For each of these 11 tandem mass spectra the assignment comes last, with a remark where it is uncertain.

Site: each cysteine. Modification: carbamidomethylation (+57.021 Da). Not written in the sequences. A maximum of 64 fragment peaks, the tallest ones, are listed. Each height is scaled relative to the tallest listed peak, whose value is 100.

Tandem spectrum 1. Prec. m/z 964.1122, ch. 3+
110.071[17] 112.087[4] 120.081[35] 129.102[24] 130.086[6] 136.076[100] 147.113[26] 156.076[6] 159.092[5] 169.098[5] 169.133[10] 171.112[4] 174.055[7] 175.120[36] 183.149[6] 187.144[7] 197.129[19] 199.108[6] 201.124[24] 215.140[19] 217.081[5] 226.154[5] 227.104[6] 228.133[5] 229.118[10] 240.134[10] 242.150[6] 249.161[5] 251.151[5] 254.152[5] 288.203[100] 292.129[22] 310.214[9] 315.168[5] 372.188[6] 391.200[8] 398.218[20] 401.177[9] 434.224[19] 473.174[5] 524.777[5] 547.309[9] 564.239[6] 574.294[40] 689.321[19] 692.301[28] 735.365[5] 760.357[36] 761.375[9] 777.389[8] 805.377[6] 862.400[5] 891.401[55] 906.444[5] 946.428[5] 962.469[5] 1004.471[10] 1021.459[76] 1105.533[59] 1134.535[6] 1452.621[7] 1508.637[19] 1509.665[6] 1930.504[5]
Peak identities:
175.120 y1
288.203 y2
574.294 y5
689.321 y6
760.357 y7
891.401 y8
1004.471 y9
1105.533 y10
401.177 b3
564.239 b4
692.301 b5
805.377 b6
906.444 b7
1021.459 b8
1134.535 b9
1508.637 b13
777.389 a6
187.144 internal-LT-CO
197.129 internal-LT-H2O
201.124 internal-IS
215.140 internal-LT
217.081 internal-TD
229.118 internal-DI
242.150 internal-QL
292.129 internal-YQ
112.087 imm. R-NH3
136.076 imm. Y
Best candidate: REDYQLTDISDDGYLTLMADNGDLR picked at isotope +1 (0.99)
Explained intensity: 69%; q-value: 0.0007

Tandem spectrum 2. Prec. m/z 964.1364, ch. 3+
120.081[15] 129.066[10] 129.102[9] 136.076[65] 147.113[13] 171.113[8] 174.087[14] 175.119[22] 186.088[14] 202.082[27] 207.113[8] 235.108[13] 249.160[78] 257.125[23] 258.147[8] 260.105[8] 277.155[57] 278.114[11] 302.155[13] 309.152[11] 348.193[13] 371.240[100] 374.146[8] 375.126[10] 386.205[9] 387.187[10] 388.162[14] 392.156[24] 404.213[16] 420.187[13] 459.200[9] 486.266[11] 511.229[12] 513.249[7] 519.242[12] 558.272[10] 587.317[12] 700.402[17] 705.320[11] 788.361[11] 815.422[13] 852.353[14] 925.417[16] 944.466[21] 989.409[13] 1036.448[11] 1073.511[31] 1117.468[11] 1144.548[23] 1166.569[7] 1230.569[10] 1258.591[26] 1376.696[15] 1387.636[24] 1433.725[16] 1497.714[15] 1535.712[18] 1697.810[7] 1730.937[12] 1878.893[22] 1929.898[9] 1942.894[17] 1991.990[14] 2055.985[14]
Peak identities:
147.113 y1
404.213 y3
519.242 y4
705.320 y5
852.353 y6
989.409 y7
1117.468 y8
1230.569 y9
1497.714 y12
1697.810 y14
1942.894 y17
2055.985 y18
277.155 b2
348.193 b3
129.102 y1-H2O
258.147 y2-H2O
386.205 y3-H2O
387.187 y3-NH3
788.361 y6-CH4SO
925.417 y7-CH4SO
1376.696 y11-CH4SO
1433.725 y12-CH4SO
1878.893 y17-CH4SO
1991.990 y18-CH4SO
249.160 a2
257.125 internal-AGQ
302.155 internal-MAV
388.162 internal-AGQM
420.187 internal-YAGQ
136.076 imm. Y
Best candidate: IYAGQMAVLGSTAEGPLIQHM[+15.9949]WDQEK picked at isotope +1 (0.98)
Explained intensity: 49%; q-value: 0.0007

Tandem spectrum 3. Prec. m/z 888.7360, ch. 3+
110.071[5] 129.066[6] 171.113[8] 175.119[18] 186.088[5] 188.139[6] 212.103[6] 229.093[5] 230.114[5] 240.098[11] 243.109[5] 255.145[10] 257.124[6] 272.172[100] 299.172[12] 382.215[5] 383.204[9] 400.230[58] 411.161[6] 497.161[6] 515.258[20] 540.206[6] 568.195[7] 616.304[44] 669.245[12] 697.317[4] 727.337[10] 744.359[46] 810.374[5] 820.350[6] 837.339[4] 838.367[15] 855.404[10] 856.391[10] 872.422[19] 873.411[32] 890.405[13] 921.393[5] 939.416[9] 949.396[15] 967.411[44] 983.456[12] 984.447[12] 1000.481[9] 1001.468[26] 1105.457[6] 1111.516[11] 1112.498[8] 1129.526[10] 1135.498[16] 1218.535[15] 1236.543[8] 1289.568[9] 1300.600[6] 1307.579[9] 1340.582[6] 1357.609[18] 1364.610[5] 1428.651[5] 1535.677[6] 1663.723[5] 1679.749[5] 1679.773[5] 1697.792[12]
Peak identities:
175.119 y1
272.172 y2
400.230 y3
515.258 y4
616.304 y5
744.359 y6
873.411 y7
1001.468 y8
1129.526 y9
1300.600 y11
1357.609 y12
1428.651 y13
1697.792 y16
171.113 b2
299.172 b3
838.367 b8
967.411 b9
1135.498 b11
1236.543 b12
1307.579 b13
1364.610 b14
1535.677 b16
1663.723 b17
255.145 y2-NH3
383.204 y3-NH3
727.337 y6-NH3
855.404 y7-H2O
856.391 y7-NH3
983.456 y8-H2O
984.447 y8-NH3
1111.516 y9-H2O
1112.498 y9-NH3
1340.582 y12-NH3
1679.773 y16-H2O
382.215 b4-H2O
820.350 b8-H2O
949.396 b9-H2O
1218.535 b12-H2O
1289.568 b13-H2O
810.374 a8
939.416 a9
129.066 internal-AG
186.088 internal-GQ
212.103 internal-QT-H2O
229.093 internal-GGN
230.114 internal-QT
243.109 internal-NQ
257.124 internal-QQ
497.161 internal-DDHE
110.071 imm. H
Best candidate: LGQTADDHEPATAGGNQQQ[+0.9840]QTDQPR (0.50) or LGQTADDHEPATAGGNQQ[+0.9840]QQTDQPR (0.35)
Too few site-determining ions to place the modification firmly.

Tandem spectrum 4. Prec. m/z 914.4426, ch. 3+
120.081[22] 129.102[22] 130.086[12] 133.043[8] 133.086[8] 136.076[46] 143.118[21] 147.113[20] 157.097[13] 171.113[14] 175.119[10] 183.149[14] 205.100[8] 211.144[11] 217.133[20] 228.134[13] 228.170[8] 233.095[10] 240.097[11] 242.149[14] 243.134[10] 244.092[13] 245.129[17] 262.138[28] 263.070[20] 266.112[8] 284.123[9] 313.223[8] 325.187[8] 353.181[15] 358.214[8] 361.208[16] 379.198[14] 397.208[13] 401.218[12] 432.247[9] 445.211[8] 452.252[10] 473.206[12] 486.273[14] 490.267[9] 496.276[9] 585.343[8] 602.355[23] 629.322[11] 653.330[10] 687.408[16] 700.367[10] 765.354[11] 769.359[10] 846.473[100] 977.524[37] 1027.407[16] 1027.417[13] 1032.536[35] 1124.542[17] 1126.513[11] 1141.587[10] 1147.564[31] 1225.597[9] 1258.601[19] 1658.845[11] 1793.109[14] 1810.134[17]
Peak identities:
147.113 y1
262.138 y2
361.208 y3
432.247 y4
602.355 y6
846.473 y8
1032.536 y10
1147.564 y11
263.070 b2
473.206 b4
1027.417 b8
129.102 y1-H2O
130.086 y1-NH3
1258.601 y12-NH3
445.211 a4
143.118 internal-VA-CO
171.113 internal-VA
183.149 internal-PL-CO
211.144 internal-PL
217.133 internal-PF-CO
228.134 internal-VAG
242.149 internal-IQ
244.092 internal-QD
245.129 internal-PF
266.112 internal-GEP-H2O
284.123 internal-GEP
358.214 internal-PFL
401.218 internal-PLW[+3.9949]
486.273 internal-PFLGA
585.343 internal-PFLGAV
765.354 internal-PLW[+3.9949]SNY
120.081 imm. F
136.076 imm. Y
Best candidate: M[+15.9949]DPLW[+3.9949]SNYVVAGIQDGEPFLGAVDK (0.35) or none of these (0.65)

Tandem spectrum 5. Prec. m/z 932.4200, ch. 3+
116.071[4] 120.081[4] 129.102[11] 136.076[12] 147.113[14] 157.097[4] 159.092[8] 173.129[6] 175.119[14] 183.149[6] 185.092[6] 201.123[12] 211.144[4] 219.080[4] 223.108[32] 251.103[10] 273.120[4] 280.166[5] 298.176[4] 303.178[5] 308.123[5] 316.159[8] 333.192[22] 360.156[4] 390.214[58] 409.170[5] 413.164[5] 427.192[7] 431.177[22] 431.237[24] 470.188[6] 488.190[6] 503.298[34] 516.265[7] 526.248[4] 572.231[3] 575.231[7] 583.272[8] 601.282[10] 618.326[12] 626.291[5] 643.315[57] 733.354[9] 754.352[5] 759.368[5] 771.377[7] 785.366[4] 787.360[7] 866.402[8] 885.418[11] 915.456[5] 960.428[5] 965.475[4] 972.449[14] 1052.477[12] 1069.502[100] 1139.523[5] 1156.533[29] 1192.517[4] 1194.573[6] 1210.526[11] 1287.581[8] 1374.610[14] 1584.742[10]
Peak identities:
175.119 y1
303.178 y2
431.237 y3
643.315 y5
771.377 y6
885.418 y7
972.449 y8
1069.502 y9
1156.533 y10
1287.581 y11
1374.610 y12
1584.742 y14
251.103 b2
308.123 b3
409.170 b4
1210.526 b11
754.352 b14^2+
626.291 y5-NH3
1052.477 y9-NH3
526.248 y9-H2O^2+
1192.517 b11-H2O
223.108 a2
157.097 internal-SP-CO
173.129 internal-LS-CO
183.149 internal-PL-CO
185.092 internal-SP
201.123 internal-LS
211.144 internal-PL
219.080 internal-SM
273.120 internal-GTN
280.166 internal-PLS-H2O
298.176 internal-PLS
427.192 internal-PSNQ
136.076 imm. Y
Best candidate: SYGTNLSEDKDPLSMSPSNQPDQQR picked at isotope +1 (0.70) or SYGTN[+0.9840]LSEDKDPLSMSPSNQPDQQR (0.20)
The 1 Da shift has two readings: isotope or deamidation.

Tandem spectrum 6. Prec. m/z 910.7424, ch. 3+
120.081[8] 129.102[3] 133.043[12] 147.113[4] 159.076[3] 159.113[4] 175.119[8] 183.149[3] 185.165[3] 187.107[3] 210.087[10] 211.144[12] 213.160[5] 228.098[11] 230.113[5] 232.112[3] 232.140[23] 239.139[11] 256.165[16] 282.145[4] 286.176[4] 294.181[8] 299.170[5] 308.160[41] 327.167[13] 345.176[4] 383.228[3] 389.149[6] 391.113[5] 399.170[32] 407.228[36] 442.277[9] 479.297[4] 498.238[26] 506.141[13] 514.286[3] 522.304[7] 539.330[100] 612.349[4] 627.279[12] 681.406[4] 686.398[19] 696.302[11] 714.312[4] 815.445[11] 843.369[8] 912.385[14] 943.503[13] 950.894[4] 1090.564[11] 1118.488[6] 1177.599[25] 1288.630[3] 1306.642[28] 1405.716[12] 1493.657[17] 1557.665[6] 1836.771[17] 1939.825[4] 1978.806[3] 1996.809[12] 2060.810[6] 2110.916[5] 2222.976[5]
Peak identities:
1557.665 y14
2060.810 y18
159.076 b2
345.176 b4
1939.825 b18
1493.657 y14-CH4SO
1836.771 y17-CH4SO
1996.809 y18-CH4SO
2222.976 y20-CH4SO
228.098 b3-H2O
327.167 b4-H2O
120.081 imm. F
133.043 imm. C(cam)
Best candidate: GTSVVLICPMDGM[+15.9949]EAIPNPFITQEG with a calcium ion in place of two protons (+37.947 Da); the site is not settled (0.20) or GTSVVLICPM[+15.9949]DGMEAIPNPFITQEG with a calcium ion in place of two protons (+37.947 Da) (unlocalised) (0.15) or none of these (0.65)
Too few site-determining ions to place the modification firmly.

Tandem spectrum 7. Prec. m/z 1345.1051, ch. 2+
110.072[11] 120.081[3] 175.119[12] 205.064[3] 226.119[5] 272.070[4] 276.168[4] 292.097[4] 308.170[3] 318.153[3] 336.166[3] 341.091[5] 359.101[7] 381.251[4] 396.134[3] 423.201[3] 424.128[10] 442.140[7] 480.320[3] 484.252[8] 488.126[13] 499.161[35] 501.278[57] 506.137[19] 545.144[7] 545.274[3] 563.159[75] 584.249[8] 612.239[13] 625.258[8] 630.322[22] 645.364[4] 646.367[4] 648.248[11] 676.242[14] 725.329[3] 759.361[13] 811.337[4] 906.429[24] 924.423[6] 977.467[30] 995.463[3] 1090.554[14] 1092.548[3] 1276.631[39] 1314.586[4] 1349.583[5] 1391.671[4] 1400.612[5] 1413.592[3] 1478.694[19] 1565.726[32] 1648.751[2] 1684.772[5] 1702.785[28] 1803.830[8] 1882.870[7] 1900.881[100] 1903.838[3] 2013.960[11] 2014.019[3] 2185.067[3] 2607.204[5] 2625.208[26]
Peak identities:
175.119 y1
276.168 y2
501.278 y4
630.322 y5
759.361 y6
906.429 y7
977.467 y8
1090.554 y9
1276.631 y10
1391.671 y11
1478.694 y12
1565.726 y13
1702.785 y14
1803.830 y15
1900.881 y16
2013.960 y17
1092.548 y19^2+
272.070 b2
359.101 b3
506.137 b4
563.159 b5
676.242 b6
1413.592 b13
484.252 y4-NH3
1684.772 y14-H2O
1882.870 y16-H2O
341.091 b3-H2O
442.140 b4-CH4SO
488.126 b4-H2O
499.161 b5-CH4SO
545.144 b5-H2O
725.329 b7-CH4SO
1349.583 b13-CH4SO
1648.751 b15-CH4SO
648.248 a6
205.064 internal-M[+15.9949]G
226.119 internal-PQ
292.097 internal-SM[+15.9949]G
318.153 internal-PTH-H2O
336.166 internal-PTH
381.251 internal-GLLP
423.201 internal-PTHS
625.258 internal-PTHSSD
110.072 imm. H
120.081 imm. F
Best candidate: CQ[-17.0265]SM[+15.9949]GLLPTHSSDWLAFEEPQTR (0.75) or none of these (0.25)

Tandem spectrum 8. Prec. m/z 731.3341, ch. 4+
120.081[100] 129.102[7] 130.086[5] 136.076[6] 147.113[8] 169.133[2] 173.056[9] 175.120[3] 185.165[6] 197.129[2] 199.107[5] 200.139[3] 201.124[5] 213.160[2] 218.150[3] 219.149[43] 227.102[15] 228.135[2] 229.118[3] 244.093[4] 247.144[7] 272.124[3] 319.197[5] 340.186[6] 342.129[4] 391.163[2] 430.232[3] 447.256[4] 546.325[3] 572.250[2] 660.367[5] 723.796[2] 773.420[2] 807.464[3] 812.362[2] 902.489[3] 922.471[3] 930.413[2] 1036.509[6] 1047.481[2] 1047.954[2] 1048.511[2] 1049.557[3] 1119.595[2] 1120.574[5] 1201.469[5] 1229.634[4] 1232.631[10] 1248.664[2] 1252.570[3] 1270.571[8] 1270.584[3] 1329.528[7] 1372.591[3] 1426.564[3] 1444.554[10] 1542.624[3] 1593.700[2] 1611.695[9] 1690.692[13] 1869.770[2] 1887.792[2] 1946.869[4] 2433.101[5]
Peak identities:
147.113 y1
218.150 y2
319.197 y3
447.256 y4
546.325 y5
660.367 y6
922.471 y8
1036.509 y9
1232.631 y11
1611.695 y14
930.413 y16^2+
2433.101 y21
1252.570 y22^2+
247.144 b2
1690.692 b15
129.102 y1-H2O
130.086 y1-NH3
200.139 y2-H2O
201.124 y2-NH3
430.232 y4-NH3
1593.700 y14-H2O
219.149 a2
169.133 internal-PV-CO
173.056 internal-DG
197.129 internal-PV
199.107 internal-PE-CO
227.102 internal-PE
228.135 internal-VQ
244.093 internal-DGA
272.124 internal-VDG
340.186 internal-PEI
120.081 imm. F
Best candidate: FVDGAPEIFSTFPEDPVNDFNVQTAK with a calcium ion in place of two protons (+37.947 Da) (unlocalised) (0.90)

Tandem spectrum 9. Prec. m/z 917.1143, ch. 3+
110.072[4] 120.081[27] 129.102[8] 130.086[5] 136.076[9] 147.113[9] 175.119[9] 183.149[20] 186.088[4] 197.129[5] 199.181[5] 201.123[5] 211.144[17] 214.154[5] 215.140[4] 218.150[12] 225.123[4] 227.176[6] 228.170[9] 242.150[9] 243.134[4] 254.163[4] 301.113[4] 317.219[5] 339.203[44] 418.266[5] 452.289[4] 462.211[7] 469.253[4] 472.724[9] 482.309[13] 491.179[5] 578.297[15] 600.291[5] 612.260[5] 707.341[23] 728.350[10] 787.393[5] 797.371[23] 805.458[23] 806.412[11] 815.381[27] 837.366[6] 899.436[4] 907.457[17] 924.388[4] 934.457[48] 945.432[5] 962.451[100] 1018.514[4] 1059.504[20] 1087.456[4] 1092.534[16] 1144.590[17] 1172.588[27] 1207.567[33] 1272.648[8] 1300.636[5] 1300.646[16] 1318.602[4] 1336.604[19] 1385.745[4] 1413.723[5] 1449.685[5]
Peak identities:
147.113 y1
218.150 y2
317.219 y3
418.266 y4
578.297 y5
707.341 y6
806.412 y7
907.457 y8
1092.534 y10
1207.567 y11
1336.604 y12
1449.685 y13
254.163 b2
469.253 b4
600.291 b5
728.350 b6
815.381 b7
962.451 b8
1059.504 b9
1172.588 b10
1300.646 b11
1413.723 b12
129.102 y1-H2O
130.086 y1-NH3
201.123 y2-NH3
1318.602 y12-H2O
797.371 b7-H2O
945.432 b8-NH3
472.724 b8-H2O^2+
787.393 a7
934.457 a8
1144.590 a10
1272.648 a11
1385.745 a12
183.149 internal-PL-CO
186.088 internal-GQ
211.144 internal-PL
214.154 internal-LQ-CO
215.140 internal-LE-CO
225.123 internal-LE-H2O
242.150 internal-LQ
243.134 internal-LE
301.113 internal-N[+0.9840]GQ
339.203 internal-PLQ
452.289 internal-PLQL
120.081 imm. F
Best candidate: RPSQMQSFPLQLEN[+0.9840]GQTVECTVAK (0.99)
Explained intensity: 84%; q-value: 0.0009

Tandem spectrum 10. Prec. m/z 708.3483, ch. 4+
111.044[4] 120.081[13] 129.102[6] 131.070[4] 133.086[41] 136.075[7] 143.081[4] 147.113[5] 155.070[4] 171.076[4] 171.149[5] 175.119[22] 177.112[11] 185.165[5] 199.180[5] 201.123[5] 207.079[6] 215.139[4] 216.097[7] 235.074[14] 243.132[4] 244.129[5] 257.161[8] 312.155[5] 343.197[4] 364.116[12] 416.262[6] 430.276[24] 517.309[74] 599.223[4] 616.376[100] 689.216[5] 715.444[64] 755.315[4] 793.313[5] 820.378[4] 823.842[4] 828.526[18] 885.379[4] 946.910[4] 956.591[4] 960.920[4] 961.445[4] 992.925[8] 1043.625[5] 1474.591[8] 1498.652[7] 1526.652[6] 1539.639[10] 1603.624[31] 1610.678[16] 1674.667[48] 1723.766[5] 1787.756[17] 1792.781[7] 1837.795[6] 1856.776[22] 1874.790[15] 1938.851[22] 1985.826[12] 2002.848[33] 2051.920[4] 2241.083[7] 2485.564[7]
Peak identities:
175.119 y1
430.276 y4
517.309 y5
616.376 y6
715.444 y7
828.526 y8
956.591 y9
1043.625 y10
2241.083 y21
235.074 b2
364.116 b3
1474.591 b13
1603.624 b14
1674.667 b15
1787.756 b16
1874.790 b17
2002.848 b18
257.161 y2-NH3
171.076 b2-CH4SO
1539.639 b14-CH4SO
1610.678 b15-CH4SO
1723.766 b16-CH4SO
1856.776 b17-H2O
1938.851 b18-CH4SO
1985.826 b18-NH3
2051.920 b19-CH4SO
207.079 a2
201.123 internal-LS
215.139 internal-EL-CO
216.097 internal-SQ
243.132 internal-EL
244.129 internal-VSG
343.197 internal-VVSG
Best candidate: M[+15.9949]SELLGLSETETEEALSQLVVSGVVR, carrying a calcium ion in place of two protons (+37.947 Da) at an undetermined site (0.90)

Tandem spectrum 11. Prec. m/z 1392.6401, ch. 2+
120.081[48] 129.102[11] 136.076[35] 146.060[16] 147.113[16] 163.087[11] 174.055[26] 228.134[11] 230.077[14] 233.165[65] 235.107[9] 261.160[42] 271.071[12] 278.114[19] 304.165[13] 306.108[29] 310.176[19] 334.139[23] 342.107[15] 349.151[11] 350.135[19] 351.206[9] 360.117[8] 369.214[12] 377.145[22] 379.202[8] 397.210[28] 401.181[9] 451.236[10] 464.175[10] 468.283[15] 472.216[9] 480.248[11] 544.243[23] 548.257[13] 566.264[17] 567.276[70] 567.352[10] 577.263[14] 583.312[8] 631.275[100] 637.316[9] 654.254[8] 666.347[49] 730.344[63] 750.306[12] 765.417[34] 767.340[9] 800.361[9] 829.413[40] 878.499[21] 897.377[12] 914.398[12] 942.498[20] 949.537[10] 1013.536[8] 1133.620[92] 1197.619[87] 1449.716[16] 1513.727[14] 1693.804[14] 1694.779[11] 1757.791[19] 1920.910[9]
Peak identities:
147.113 y1
310.176 y2
397.210 y3
544.243 y4
631.275 y5
730.344 y6
829.413 y7
942.498 y8
1013.536 y9
1197.619 y11
1513.727 y14
1757.791 y16
261.160 b2
451.236 b3
566.264 b4
800.361 b6
914.398 b7
129.102 y1-H2O
379.202 y3-H2O
480.248 y4-CH4SO
567.276 y5-CH4SO
666.347 y6-CH4SO
765.417 y7-CH4SO
878.499 y8-CH4SO
949.537 y9-CH4SO
1133.620 y11-CH4SO
1449.716 y14-CH4SO
1920.910 y18-CH4SO
548.257 b4-H2O
897.377 b7-NH3
233.165 a2
228.134 internal-NI
230.077 internal-ND
235.107 internal-AY
278.114 internal-YN
304.165 internal-LW[+3.9949]
306.108 internal-W[+3.9949]D
349.151 internal-AYN
350.135 internal-DAY
369.214 internal-PSAL
377.145 internal-W[+3.9949]DA
464.175 internal-DAYN
468.283 internal-PSALV
567.352 internal-PSALVV
120.081 imm. F
136.076 imm. Y
Best candidate: FLW[+3.9949]DAYNIDESNDPSALVVSM[+15.9949]SYK (0.90)
Explained intensity: 85%; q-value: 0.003

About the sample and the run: The study's record names Spodoptera frugiperda and Trichoplusia ni. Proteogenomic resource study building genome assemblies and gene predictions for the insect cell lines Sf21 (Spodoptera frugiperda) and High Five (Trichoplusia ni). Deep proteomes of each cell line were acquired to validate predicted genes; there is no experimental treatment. The protease used was trypsin. Fragments with a clear isotope pattern were recalculated as singly charged ions.